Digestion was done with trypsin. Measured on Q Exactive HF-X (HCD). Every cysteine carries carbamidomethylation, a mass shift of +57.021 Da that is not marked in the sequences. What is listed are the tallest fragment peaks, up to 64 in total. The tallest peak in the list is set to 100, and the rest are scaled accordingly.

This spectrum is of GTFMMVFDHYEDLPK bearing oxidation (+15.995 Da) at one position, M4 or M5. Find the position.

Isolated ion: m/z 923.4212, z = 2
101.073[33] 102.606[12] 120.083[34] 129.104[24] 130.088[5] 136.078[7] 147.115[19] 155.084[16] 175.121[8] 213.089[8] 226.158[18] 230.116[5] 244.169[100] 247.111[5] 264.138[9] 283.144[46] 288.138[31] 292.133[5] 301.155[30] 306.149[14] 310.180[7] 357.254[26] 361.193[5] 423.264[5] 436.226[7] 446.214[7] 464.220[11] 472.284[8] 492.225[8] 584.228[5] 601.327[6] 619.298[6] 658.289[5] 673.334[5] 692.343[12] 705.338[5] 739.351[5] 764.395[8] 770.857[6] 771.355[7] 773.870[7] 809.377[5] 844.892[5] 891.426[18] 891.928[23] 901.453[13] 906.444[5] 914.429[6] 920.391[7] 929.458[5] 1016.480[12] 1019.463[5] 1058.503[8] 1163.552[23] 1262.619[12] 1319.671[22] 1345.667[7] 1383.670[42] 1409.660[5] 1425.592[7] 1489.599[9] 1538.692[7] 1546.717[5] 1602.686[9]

Fits M5, not M4: y11^2+ at 705.338 and y11 at 1409.660. The position is M5, as in GTFMM[Oxidation]VFDHYEDLPK.

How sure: 90%
Peak assignments:
147.115  y1
244.169  y2
357.254  y3
472.284  y4
601.327  y5
764.395  y6
901.453  y7
1016.480  y8
1163.552  y9
1262.619  y10
1409.660  y11
705.338  y11^2+
770.857  y12^2+
306.149  b3
584.228  b5
1489.599  b12
1602.686  b13
129.104  y1-H2O
130.088  y1-NH3
226.158  y2-H2O
1345.667  y11-CH4SO
673.334  y11-CH4SO^2+
288.138  b3-H2O
619.298  b6-CH4SO
1425.592  b12-CH4SO
1538.692  b13-CH4SO
891.426  precursor-CH4SO^2+
914.429  precursor-H2O^2+
120.083  imm. F
136.078  imm. Y
771.355  y12^2+ isotope
891.928  precursor-CH4SO^2+ isotope
Probable second peptide in the scan: ATQYPDIEMM[Oxidation]DILYK (2+, m/z 923.94): b3 301.155, y2 310.180, y3 423.264, b4 464.220, y7 929.458, y8 1058.503, y11 1383.670